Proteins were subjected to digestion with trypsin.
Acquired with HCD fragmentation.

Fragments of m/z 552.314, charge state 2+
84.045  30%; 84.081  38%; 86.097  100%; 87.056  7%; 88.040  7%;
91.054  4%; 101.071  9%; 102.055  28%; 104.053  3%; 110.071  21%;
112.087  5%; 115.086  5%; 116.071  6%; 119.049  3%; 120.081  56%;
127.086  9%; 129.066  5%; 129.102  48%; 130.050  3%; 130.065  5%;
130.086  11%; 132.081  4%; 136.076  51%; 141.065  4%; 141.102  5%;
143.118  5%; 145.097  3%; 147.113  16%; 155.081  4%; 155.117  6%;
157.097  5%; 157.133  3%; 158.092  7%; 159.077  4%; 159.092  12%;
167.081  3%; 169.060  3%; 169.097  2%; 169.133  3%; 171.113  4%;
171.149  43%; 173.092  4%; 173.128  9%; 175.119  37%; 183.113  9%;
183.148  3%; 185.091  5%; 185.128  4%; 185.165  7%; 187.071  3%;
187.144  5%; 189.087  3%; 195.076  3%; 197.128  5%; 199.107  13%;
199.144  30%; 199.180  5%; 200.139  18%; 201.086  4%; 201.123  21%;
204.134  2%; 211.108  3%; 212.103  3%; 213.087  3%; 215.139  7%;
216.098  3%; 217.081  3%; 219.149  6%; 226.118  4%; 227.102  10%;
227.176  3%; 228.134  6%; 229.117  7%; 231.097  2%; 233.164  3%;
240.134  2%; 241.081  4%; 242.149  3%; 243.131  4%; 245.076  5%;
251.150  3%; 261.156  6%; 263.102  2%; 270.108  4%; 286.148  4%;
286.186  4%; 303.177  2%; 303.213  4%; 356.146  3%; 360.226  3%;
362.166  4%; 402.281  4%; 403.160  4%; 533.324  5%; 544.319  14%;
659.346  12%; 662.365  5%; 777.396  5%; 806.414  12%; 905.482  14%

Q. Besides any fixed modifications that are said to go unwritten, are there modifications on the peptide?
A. No modifications to list.

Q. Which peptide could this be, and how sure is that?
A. VVVFDLQQR
How sure: 0.99

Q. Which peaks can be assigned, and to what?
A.
immonium Q-17	84.045
immonium L/I	86.097
immonium D	88.040
immonium Q	101.071
immonium R-17	112.087
immonium F	120.081
y(1)-17	158.092
a(2)	171.149
y(1)	175.119
b(2)	199.144
y(2)-17	286.148
y(2)	303.177
y(4)	544.319
y(5)	659.346
y(6)	806.414
y(7)	905.482

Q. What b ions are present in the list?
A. b2.

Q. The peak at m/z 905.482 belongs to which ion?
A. m/z: 905.482 | Ion: y(7) | Description: the last 7 residues (VFDLQQR), charge 1+